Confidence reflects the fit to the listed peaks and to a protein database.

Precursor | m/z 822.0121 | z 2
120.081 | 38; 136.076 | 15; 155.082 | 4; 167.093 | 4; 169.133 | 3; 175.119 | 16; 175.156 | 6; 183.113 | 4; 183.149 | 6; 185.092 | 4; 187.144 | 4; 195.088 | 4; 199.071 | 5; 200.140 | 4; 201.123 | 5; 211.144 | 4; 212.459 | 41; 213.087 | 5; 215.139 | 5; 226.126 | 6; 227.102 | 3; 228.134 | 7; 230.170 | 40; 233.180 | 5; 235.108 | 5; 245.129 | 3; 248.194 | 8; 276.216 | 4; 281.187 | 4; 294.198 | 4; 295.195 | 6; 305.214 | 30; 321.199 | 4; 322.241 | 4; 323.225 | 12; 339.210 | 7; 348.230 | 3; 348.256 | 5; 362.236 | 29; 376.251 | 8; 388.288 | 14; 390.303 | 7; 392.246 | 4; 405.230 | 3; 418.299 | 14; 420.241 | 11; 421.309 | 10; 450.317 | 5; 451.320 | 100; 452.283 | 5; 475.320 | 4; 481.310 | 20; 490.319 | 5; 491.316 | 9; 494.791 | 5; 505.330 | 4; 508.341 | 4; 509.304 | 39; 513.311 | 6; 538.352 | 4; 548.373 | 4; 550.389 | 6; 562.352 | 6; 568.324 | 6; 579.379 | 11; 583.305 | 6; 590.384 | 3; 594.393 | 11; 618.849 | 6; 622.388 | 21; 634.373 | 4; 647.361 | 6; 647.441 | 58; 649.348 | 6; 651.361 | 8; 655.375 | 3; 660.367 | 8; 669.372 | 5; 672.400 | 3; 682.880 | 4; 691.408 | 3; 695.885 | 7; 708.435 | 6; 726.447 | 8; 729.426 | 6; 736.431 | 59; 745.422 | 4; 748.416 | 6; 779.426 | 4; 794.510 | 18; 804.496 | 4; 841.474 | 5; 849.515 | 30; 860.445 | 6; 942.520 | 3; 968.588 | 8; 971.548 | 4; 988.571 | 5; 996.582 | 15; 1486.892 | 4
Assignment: (tmtpro)-GFINIFPVK(tmtpro), secure, 99%
Modified residues: a TMTpro tag on the N-terminus and a TMTpro tag on K9; Calculated monoisotopic mass: 1642.0103 Da; Backbone bonds with an ion: 8 of 8; Source protein: Mast/stem cell growth factor receptor (Kit, Q63116); Protein positions: 313-321; Organism: Rattus norvegicus; Observed mass: 1642.010 Da
Peak assignments:
ion	m/z
immonium F	120.081
internal IN-28	200.140
internal IN	228.134
internal FP	245.129
tag ion	305.214
b1	362.236
y1	451.320
a2	481.310
b2	509.304
y2	550.389
a3	594.393
b3	622.388
y3	647.441
a4	708.435
b4	736.431
y4	794.510
b5	849.515
a6	968.588
b6	996.582

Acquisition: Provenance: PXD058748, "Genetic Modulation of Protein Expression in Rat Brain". Origin (species): Rattus norvegicus. Sample details: material: whole brain. Proteolysis was carried out with trypsin. For these measurements the instrument was Orbitrap Fusion and fragmentation was done by HCD.